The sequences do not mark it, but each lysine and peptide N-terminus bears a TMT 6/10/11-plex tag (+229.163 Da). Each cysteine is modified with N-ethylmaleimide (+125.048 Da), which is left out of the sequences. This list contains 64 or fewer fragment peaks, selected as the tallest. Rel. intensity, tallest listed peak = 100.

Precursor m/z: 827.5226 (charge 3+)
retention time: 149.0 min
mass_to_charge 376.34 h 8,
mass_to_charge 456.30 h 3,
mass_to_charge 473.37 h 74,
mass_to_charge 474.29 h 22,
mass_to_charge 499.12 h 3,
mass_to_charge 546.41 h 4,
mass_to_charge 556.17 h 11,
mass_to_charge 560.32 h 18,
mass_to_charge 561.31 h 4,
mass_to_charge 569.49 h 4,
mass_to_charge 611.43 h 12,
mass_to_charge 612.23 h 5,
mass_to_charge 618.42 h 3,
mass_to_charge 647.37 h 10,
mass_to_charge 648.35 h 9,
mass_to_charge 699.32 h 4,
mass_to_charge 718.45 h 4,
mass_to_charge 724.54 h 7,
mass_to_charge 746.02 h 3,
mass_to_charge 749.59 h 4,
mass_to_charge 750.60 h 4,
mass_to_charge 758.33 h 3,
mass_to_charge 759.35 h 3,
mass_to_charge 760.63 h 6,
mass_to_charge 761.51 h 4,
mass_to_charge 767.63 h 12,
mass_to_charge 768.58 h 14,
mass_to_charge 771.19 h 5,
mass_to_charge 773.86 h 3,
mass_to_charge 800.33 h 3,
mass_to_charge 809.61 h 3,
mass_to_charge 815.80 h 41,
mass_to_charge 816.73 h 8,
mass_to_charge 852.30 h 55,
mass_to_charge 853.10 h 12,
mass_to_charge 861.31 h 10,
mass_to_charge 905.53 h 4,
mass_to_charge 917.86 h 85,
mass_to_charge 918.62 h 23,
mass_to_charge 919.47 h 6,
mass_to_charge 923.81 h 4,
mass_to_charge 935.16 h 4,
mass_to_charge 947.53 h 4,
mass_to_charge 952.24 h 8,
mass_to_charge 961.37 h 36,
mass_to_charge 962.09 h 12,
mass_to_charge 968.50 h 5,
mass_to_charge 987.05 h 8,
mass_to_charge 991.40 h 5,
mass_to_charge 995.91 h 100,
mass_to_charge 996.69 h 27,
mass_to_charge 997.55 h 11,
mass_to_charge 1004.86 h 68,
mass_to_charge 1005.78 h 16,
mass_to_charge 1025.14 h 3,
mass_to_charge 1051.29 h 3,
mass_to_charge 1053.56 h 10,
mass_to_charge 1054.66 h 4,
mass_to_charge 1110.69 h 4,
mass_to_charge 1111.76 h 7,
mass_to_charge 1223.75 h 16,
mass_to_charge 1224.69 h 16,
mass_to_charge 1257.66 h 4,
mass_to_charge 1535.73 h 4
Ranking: {"IILPSLMLLPLTWLSSPK": 0.99}
Modifications: only the fixed ones; Elemental formula: C114[13C]8H204N22[15N]2O27S; Monoisotopic mass: 2479.5258 Da; Error: +8.1 ppm; Bonds covered: 8 of 17; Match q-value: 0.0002; Precursor neutral mass: 2479.546 Da; Order not fixed by the main ion series: I1-L3, P4-L8, P10-W13
Assigned peaks:
376.34	y1
473.37	y2
560.32	y3
647.37	y4
1257.66	y9
569.49	b3
1110.69	b8
1223.75	b9
861.31	b13^2
917.86	b14^2
961.37	b15^2
1004.86	b16^2
1053.56	b17^2
947.53	y15-H2O^2
852.30	b13-H2O^2
952.24	b15-H2O^2
995.91	b16-H2O^2
474.29	y2+i
561.31	y3+i

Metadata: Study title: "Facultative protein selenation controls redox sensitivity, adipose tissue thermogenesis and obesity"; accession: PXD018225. Sample source (organism): Mus musculus. Protein cleavage by trypsin. Fragment spectra were generated by CID and measured on LTQ Orbitrap Velos. Low-resolution MS/MS; allow 0.5 m/z on fragment masses.